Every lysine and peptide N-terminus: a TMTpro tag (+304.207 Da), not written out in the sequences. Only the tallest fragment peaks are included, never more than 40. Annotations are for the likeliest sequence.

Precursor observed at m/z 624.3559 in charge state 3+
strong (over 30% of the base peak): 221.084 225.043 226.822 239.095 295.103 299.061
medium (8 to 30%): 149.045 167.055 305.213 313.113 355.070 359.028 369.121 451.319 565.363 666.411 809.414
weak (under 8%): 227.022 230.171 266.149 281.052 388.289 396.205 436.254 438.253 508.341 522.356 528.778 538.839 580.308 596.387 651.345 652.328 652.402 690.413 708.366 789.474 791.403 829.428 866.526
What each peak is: 451.319 y1 +K; 508.341 y2 +G; 565.363 y3 +G; 666.411 y4 +T; 866.526 y6 +SI; 580.308 b3 +GSM; 651.345 b4 +A; 708.366 b5 +G; 809.414 b6 +T; 791.403 b6-H2O; 305.213 whole tag
Candidates:
- GSMAGTPVSITGGK [99%]
Chemical formula: C68[13C]14H141N17[15N]4O25S
Precursor error: -1.1 ppm
Explained intensity: 17%
Backbone bonds with an ion: 9 of 13
Species: Bdellovibrio bacteriovorus
Measured neutral mass: 1870.046 Da
Residues the ladder does not order: G1-M3, P7-V8, S9-I10

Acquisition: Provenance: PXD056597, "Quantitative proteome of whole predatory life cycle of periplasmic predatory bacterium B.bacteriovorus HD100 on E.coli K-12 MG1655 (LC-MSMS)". Taxonomy: Bdellovibrio bacteriovorus HD100. The sample: strain: HD100 and K-12 MG1655; material: cell pellet; genotype: wild type; medium: Ca/HEPES buffer. The protease used was trypsin. MS/MS acquired on Orbitrap Fusion Lumos.